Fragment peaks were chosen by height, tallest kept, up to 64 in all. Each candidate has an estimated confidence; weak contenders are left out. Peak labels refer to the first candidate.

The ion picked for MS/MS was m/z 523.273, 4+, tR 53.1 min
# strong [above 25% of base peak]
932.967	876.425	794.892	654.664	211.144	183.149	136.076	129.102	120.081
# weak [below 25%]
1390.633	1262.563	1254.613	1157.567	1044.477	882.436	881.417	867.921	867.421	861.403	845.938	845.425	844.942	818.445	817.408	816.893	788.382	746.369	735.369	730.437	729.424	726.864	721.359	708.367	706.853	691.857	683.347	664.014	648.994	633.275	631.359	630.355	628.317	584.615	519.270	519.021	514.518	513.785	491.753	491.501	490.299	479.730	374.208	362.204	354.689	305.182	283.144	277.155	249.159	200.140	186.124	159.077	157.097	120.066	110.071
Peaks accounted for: y1+ = 120.066 | y3+ = 305.182 | y4+ = 362.204 | y5+ = 490.299 | y7+ = 708.367 | y7++ = 354.689 | y13++ = 721.359 | y14++ = 794.892 | y15++ = 876.425 | y15+++ = 584.615 | y16++ = 932.967 | y17+++ = 654.664 | b11++ = 691.857 | b12++ = 735.369 | y2-H2O+ = 159.077 | y15-H2O++ = 867.421 | y15-NH3++ = 867.921 | b5-H2O+ = 631.359 | b11-NH3++ = 683.347 | b12-NH3++ = 726.864 | parent-NH3++++ = 519.021 | internal PL-CO = 183.149 | internal KG = 186.124 | internal PL = 211.144 | internal LY-CO = 249.159 | internal LY = 277.155 | internal PLY = 374.208 | imm F = 120.081 | imm Y = 136.076 | parent-NH3++++ isotope = 519.270
Possible sequences:
1. KPLYFADRLYDSMKGKGT [very high]
Modifications: none | Elemental formula: C95H148N24O27S | Calculated mass: 2089.0666 Da | Explained intensity: 62% | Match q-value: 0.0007 | Species: Homo sapiens | Stretches of unproven order: A6-D11, K16-G17

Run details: Organisms in this study: Escherichia coli and Homo sapiens. Experimental condition: strain: A549; material: cells. No protease digestion was performed before the peptides were measured. Instrument used: Orbitrap Exploris 480. Fragmentation used: HCD.